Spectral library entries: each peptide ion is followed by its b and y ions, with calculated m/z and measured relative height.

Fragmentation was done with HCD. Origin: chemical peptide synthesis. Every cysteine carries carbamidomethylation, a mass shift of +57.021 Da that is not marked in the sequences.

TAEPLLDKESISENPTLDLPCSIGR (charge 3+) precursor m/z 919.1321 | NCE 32
689.340,100% (y6)
917.451,50% (y8)
802.424,44% (y7)
1228.635,44% (y11)
173.092,37% (b2)
1030.535,25% (y9)
614.821,18% (y11++)
1131.583,16% (y10)
302.135,13% (b3)
232.140,12% (y2)
345.174,11% (y6++)
1227.631,8% (y22++)
625.356,7% (b6)
919.973,7% (b17++)
1527.754,7% (b14)
175.119,6% (y1)
592.287,6% (y5)
1084.552,6% (b10)
432.257,5% (y4)
997.520,5% (b9)
1197.636,5% (b11)
399.187,4% (b4)
1342.678,4% (y12)
345.224,3% (y3)
764.380,3% (b14++)
1558.753,3% (y14)
401.716,2% (y7++)
542.780,2% (b10++)
707.359,2% (b13++)
740.383,2% (b7)
812.907,2% (b15++)
1066.020,2% (y19++)
1284.668,2% (b12)
1413.711,2% (b13)
1471.721,2% (y13)
1122.562,1% (y20++)

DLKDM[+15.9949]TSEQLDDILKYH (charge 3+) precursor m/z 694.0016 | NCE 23
156.077,100% (y1)
862.396,50% (y14++)
903.457,50% (y7)

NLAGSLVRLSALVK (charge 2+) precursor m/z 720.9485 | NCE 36
1213.763,100% (y12)
228.134,76% (b2)
1142.726,72% (y11)
1195.716,59% (b12)
147.113,47% (y1)
1082.632,39% (b11)
246.181,36% (y2)
299.171,30% (b3)
1085.704,25% (y10)
1294.784,24% (b13)
607.385,17% (y12++)
998.672,11% (y9)
885.588,9% (y8)
663.927,8% (y13++)
1011.595,8% (b10)
359.265,6% (y3)
430.302,6% (y4)
786.520,6% (y7)
811.478,6% (b8)
506.301,4% (b10++)
571.866,4% (y11++)
443.225,2% (b5)
517.334,2% (y5)
541.819,2% (b11++)
630.419,2% (y6)
356.193,1% (b4)
462.785,1% (b9++)

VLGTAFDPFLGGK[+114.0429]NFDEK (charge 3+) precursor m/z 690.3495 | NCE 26
928.944,100% (y16++)
683.344,48% (y11++)
213.160,32% (b2)
1008.474,30% (y8)
814.391,19% (y13++)
849.910,19% (y14++)
1365.680,18% (y11)
740.857,14% (y12++)
985.486,10% (y17++)
900.434,9% (y15++)
276.155,8% (y2)
1121.559,8% (y9)
951.453,7% (y7)
270.181,5% (b3)
504.741,5% (y8++)
561.283,5% (y9++)
652.294,5% (y5)
1480.707,4% (y12)
371.229,3% (b4)
391.182,3% (y3)
704.361,3% (b7)
948.483,3% (b9)
147.113,2% (y1)
442.266,2% (b5)
476.230,2% (y7++)
538.251,2% (y4)
894.432,2% (y6)
1268.627,2% (y10)
634.817,1% (y10++)

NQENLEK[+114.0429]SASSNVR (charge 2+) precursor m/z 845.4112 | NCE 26
720.363,100% (y7)
788.390,93% (y13++)
1091.544,91% (y9)
962.501,78% (y8)
1318.671,58% (y11)
562.294,48% (y5)
243.109,47% (b2)
1447.714,40% (y12)
970.459,37% (b7)
633.331,36% (y6)
724.360,36% (y12++)
1204.628,36% (y10)
599.278,33% (b5)
372.151,23% (b3)
475.262,23% (y4)
486.194,20% (b4)
175.119,19% (y1)
728.321,19% (b6)
1128.528,13% (b9)
388.230,11% (y3)
1215.560,11% (b10)
1515.703,11% (b13)
274.187,8% (y2)

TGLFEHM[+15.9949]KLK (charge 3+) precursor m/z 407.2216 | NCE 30
474.752,100% (y7++)
559.805,90% (y9++)
147.113,60% (y1)
159.076,47% (b2)
531.294,46% (y8++)
672.386,41% (y5)
801.429,29% (y6)
535.327,24% (y4)
336.697,22% (y5++)
260.197,19% (y2)
401.218,17% (y6++)
388.292,15% (y3)
948.497,15% (y7)
272.160,4% (b3)

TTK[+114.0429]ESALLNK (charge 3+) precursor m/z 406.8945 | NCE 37
261.156,100% (y2)
374.240,66% (y3)
147.113,36% (y1)
487.324,35% (y4)
203.103,14% (b2)
558.361,13% (y5)
645.393,12% (y6)
131.081,9% (y2++)
774.436,9% (y7)
244.166,6% (y4++)
445.241,5% (b3)
574.283,2% (b4)
732.352,2% (b6)
187.624,1% (y3++)